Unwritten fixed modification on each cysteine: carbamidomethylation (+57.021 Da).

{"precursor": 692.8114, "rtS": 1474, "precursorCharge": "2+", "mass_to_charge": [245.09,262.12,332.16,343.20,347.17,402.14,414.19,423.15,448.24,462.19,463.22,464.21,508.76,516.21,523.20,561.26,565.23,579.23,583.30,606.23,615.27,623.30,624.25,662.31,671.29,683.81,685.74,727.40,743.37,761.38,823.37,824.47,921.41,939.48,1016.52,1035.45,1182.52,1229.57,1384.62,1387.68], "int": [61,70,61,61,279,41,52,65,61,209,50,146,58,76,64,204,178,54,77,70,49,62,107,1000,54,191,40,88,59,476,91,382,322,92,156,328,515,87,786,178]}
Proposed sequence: TTFNCVTVDGDR (0.99)
Elemental formula: C56H89N17O22S
Monoisotopic mass: 1383.6089 Da
Precursor mass error: -0.5 ppm
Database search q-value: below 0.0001
Protein: Arginine biosynthesis bifunctional protein ArgJ (argJ, Q9A3Y4)
Residues: 214-225
Protein's organism: Caulobacter vibrioides
Stretches of unproven order: G10-R12
Assignments: int. FN = 262.12, b3-H2O = 332.16, y3 = 347.17, y4 = 462.19, b4 = 464.21, int. TFNC = 523.20, y5 = 561.26, b5-H2O = 606.23, b5 = 624.25, y6 = 662.31, precursor-H2O^2+ = 683.81, y7-H2O = 743.37, y7 = 761.38, y8 = 921.41, y9 = 1035.45, y10 = 1182.52, precursor = 1384.62

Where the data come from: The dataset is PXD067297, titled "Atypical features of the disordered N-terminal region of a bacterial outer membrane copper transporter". Sampled organism(s): Caulobacter vibrioides NA1000. Sample details: strain: NA1000; medium: PYE. The peptides come from proteins digested with trypsin. The mass spectrometer used for acquisition was timsTOF Pro.